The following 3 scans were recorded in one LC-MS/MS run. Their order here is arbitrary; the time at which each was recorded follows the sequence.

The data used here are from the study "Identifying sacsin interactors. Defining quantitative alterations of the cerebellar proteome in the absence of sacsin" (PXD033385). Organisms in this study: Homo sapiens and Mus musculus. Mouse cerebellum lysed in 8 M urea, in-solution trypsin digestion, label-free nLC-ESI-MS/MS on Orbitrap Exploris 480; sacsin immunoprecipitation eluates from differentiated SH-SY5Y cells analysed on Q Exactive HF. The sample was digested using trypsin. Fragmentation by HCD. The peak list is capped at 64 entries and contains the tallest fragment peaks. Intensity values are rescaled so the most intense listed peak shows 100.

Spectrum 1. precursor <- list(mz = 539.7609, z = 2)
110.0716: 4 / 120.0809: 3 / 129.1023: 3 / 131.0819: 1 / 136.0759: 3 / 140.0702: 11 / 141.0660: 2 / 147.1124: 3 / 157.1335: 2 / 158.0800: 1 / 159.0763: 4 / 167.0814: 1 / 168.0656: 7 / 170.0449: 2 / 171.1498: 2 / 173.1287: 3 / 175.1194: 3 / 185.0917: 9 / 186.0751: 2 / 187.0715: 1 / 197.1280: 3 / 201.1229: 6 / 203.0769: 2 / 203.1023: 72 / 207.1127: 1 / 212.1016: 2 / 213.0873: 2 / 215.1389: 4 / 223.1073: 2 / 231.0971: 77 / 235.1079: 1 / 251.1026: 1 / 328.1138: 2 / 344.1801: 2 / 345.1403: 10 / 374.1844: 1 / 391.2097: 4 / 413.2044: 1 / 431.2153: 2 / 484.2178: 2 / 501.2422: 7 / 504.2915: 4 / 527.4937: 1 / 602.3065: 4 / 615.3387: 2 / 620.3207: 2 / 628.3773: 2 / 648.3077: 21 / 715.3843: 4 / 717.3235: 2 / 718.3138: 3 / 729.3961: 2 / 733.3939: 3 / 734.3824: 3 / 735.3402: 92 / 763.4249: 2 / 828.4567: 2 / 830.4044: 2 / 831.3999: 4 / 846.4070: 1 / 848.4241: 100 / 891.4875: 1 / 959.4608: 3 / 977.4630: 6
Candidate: TEISFRPND
Match confidence: 99%
Not ruled out: none found
Peak labels:
110.0716: 4 unassigned / 120.0809: 3 Imm-F / 129.1023: 3 unassigned / 131.0819: 1 unassigned / 136.0759: 3 unassigned / 140.0702: 11 unassigned / 141.0660: 2 unassigned / 147.1124: 3 unassigned / 157.1335: 2 unassigned / 158.0800: 1 unassigned / 159.0763: 4 unassigned / 167.0814: 1 unassigned / 168.0656: 7 unassigned / 170.0449: 2 unassigned / 171.1498: 2 unassigned / 173.1287: 3 internal-IS-28 / 175.1194: 3 unassigned / 185.0917: 9 unassigned / 186.0751: 2 unassigned / 187.0715: 1 unassigned / 197.1280: 3 unassigned / 201.1229: 6 internal-IS / 203.0769: 2 unassigned / 203.1023: 72 a_2 / 207.1127: 1 internal-SF-28 / 212.1016: 2 internal-PN / 213.0873: 2 b_2-18 / 215.1389: 4 unassigned / 223.1073: 2 unassigned / 231.0971: 77 b_2 / 235.1079: 1 internal-SF / 251.1026: 1 unassigned / 328.1138: 2 y_3-17 / 344.1801: 2 b_3 / 345.1403: 10 y_3 / 374.1844: 1 unassigned / 391.2097: 4 internal-SFR / 413.2044: 1 b_4-18 / 431.2153: 2 b_4 / 484.2178: 2 y_4-17 / 501.2422: 7 y_4 / 504.2915: 4 internal-ISFR / 527.4937: 1 unassigned / 602.3065: 4 unassigned / 615.3387: 2 unassigned / 620.3207: 2 unassigned / 628.3773: 2 unassigned / 648.3077: 21 y_5 / 715.3843: 4 unassigned / 717.3235: 2 y_6-18 / 718.3138: 3 y_6-17 / 729.3961: 2 unassigned / 733.3939: 3 unassigned / 734.3824: 3 b_6 / 735.3402: 92 y_6 / 763.4249: 2 unassigned / 828.4567: 2 unassigned / 830.4044: 2 unassigned / 831.3999: 4 y_7-17 / 846.4070: 1 unassigned / 848.4241: 100 y_7 / 891.4875: 1 unassigned / 959.4608: 3 y_8-18 / 977.4630: 6 y_8
RT (min): 31.9

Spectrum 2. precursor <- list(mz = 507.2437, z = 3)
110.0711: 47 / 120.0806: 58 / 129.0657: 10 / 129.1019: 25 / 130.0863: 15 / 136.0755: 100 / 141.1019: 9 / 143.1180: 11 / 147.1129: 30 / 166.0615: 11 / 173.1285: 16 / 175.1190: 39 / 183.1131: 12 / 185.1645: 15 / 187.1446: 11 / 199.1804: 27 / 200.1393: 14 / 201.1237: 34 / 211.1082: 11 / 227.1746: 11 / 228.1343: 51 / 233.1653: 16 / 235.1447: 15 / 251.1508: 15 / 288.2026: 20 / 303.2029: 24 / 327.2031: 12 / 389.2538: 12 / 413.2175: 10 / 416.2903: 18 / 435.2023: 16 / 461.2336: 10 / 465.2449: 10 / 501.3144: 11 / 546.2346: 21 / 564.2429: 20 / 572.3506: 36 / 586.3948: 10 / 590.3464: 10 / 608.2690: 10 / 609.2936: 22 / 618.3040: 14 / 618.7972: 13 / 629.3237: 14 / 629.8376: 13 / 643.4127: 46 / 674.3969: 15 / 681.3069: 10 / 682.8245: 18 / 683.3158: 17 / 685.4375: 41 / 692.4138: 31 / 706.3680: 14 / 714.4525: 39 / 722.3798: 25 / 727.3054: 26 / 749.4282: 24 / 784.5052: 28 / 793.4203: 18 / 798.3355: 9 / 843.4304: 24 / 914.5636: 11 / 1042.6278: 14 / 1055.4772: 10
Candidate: DIVHSGLAYT[+27.9949]MER
Match confidence: 90%
Not ruled out: none found
Peak labels:
110.0711: 47 Imm-H / 120.0806: 58 unassigned / 129.0657: 10 unassigned / 129.1019: 25 unassigned / 130.0863: 15 unassigned / 136.0755: 100 Imm-Y / 141.1019: 9 unassigned / 143.1180: 11 unassigned / 147.1129: 30 unassigned / 166.0615: 11 unassigned / 173.1285: 16 unassigned / 175.1190: 39 y_1 / 183.1131: 12 unassigned / 185.1645: 15 unassigned / 187.1446: 11 unassigned / 199.1804: 27 unassigned / 200.1393: 14 unassigned / 201.1237: 34 a_2 / 211.1082: 11 b_2-18 / 227.1746: 11 unassigned / 228.1343: 51 unassigned / 233.1653: 16 unassigned / 235.1447: 15 unassigned / 251.1508: 15 unassigned / 288.2026: 20 unassigned / 303.2029: 24 unassigned / 327.2031: 12 unassigned / 389.2538: 12 unassigned / 413.2175: 10 unassigned / 416.2903: 18 unassigned / 435.2023: 16 y_3 / 461.2336: 10 unassigned / 465.2449: 10 b_4 / 501.3144: 11 unassigned / 546.2346: 21 y_4-18 / 564.2429: 20 y_4 / 572.3506: 36 unassigned / 586.3948: 10 unassigned / 590.3464: 10 unassigned / 608.2690: 10 unassigned / 609.2936: 22 b_6 / 618.3040: 14 unassigned / 618.7972: 13 unassigned / 629.3237: 14 unassigned / 629.8376: 13 unassigned / 643.4127: 46 unassigned / 674.3969: 15 unassigned / 681.3069: 10 unassigned / 682.8245: 18 unassigned / 683.3158: 17 unassigned / 685.4375: 41 unassigned / 692.4138: 31 unassigned / 706.3680: 14 unassigned / 714.4525: 39 unassigned / 722.3798: 25 b_7 / 727.3054: 26 y_5 / 749.4282: 24 unassigned / 784.5052: 28 unassigned / 793.4203: 18 b_8 / 798.3355: 9 y_6 / 843.4304: 24 unassigned / 914.5636: 11 unassigned / 1042.6278: 14 unassigned / 1055.4772: 10 y_9
RT (min): 54.1

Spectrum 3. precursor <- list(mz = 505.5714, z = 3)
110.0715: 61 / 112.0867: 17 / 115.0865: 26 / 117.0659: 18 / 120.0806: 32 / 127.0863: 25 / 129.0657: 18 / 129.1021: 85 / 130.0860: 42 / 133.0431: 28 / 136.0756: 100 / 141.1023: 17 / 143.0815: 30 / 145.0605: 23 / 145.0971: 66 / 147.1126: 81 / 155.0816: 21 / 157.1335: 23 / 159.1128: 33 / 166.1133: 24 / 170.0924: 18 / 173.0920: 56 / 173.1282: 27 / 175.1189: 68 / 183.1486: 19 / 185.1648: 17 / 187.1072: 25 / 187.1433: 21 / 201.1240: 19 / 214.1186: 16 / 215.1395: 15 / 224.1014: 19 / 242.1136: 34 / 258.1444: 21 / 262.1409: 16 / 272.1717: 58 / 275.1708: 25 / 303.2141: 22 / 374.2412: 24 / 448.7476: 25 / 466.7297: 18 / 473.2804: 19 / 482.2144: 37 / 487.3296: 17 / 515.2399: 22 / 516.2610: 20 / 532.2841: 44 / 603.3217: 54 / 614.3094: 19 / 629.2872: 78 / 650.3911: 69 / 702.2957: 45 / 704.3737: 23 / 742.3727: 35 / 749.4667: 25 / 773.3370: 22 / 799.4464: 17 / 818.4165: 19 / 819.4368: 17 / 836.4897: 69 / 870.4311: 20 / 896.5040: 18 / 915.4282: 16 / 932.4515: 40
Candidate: RLDEDLAGYC[+47.9847]RR
Match confidence: 90%
Not ruled out: none found
Peak labels:
110.0715: 61 unassigned / 112.0867: 17 Imm-R-17 / 115.0865: 26 unassigned / 117.0659: 18 unassigned / 120.0806: 32 unassigned / 127.0863: 25 b_2-17(2+) / 129.0657: 18 unassigned / 129.1021: 85 unassigned / 130.0860: 42 unassigned / 133.0431: 28 unassigned / 136.0756: 100 Imm-Y / 141.1023: 17 unassigned / 143.0815: 30 unassigned / 145.0605: 23 unassigned / 145.0971: 66 unassigned / 147.1126: 81 unassigned / 155.0816: 21 unassigned / 157.1335: 23 unassigned / 159.1128: 33 unassigned / 166.1133: 24 y_2(2+) / 170.0924: 18 unassigned / 173.0920: 56 unassigned / 173.1282: 27 unassigned / 175.1189: 68 y_1 / 183.1486: 19 unassigned / 185.1648: 17 unassigned / 187.1072: 25 unassigned / 187.1433: 21 unassigned / 201.1240: 19 unassigned / 214.1186: 16 unassigned / 215.1395: 15 unassigned / 224.1014: 19 unassigned / 242.1136: 34 unassigned / 258.1444: 21 unassigned / 262.1409: 16 unassigned / 272.1717: 58 unassigned / 275.1708: 25 unassigned / 303.2141: 22 unassigned / 374.2412: 24 unassigned / 448.7476: 25 unassigned / 466.7297: 18 unassigned / 473.2804: 19 unassigned / 482.2144: 37 y_3 / 487.3296: 17 unassigned / 515.2399: 22 unassigned / 516.2610: 20 unassigned / 532.2841: 44 unassigned / 603.3217: 54 unassigned / 614.3094: 19 unassigned / 629.2872: 78 b_5 / 650.3911: 69 unassigned / 702.2957: 45 y_5 / 704.3737: 23 unassigned / 742.3727: 35 b_6 / 749.4667: 25 unassigned / 773.3370: 22 y_6 / 799.4464: 17 unassigned / 818.4165: 19 unassigned / 819.4368: 17 unassigned / 836.4897: 69 unassigned / 870.4311: 20 b_8 / 896.5040: 18 unassigned / 915.4282: 16 unassigned / 932.4515: 40 unassigned
RT (min): 27.3